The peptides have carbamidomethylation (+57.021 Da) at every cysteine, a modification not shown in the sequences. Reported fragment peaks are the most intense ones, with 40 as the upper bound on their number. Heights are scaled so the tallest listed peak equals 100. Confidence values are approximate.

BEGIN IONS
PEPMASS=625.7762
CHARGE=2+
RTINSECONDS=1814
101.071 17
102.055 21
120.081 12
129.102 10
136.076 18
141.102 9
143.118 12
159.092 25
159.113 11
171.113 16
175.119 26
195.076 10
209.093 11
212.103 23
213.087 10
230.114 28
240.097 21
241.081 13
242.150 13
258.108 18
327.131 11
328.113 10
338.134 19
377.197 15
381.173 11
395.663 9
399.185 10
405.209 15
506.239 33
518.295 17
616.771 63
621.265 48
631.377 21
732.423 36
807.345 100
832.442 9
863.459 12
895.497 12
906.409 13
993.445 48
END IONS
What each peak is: 175.119 -> y1 | 377.197 -> y3 | 506.239 -> y4 | 621.265 -> y5 | 807.345 -> y6 | 906.409 -> y7 | 993.445 -> y8 | 258.108 -> b2 | 395.663 -> y6-NH3++ | 240.097 -> b2-H2O | 241.081 -> b2-NH3 | 327.131 -> b3-H2O | 328.113 -> b3-NH3 | 101.071 -> a1 | 230.114 -> a2 | 616.771 -> prec-H2O++ | 102.055 -> imm. E | 159.092 -> imm. W
Possible peptides:
1. QESVWDEAMR	near certain, 99%
Elemental formula: C52H79N15O19S
Monoisotopic mass: 1249.5397 Da
Precursor error: -1.5 ppm
From protein: Aldehyde dehydrogenase family 16 member A1 (ALDH16A1, Q8IZ83)
Residues: 312-321
Species: Homo sapiens
Residues whose order the peaks leave open: Q1-E2, A8-M9
Probable co-eluting peptide: EPEYTLLTER (2+, m/z 625.82): 405.209 -> y3 | 518.295 -> y4 | 631.377 -> y5 | 732.423 -> y6

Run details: Sample species: Homo sapiens. Conditions of this sample: run type: fraction series; strain: Hep3B; material: cells; health: hepatocellular carcinoma; method: Q Exactive, data-dependent LC-MS/MS; fraction: fraction 20. The data were collected using HCD fragmentation.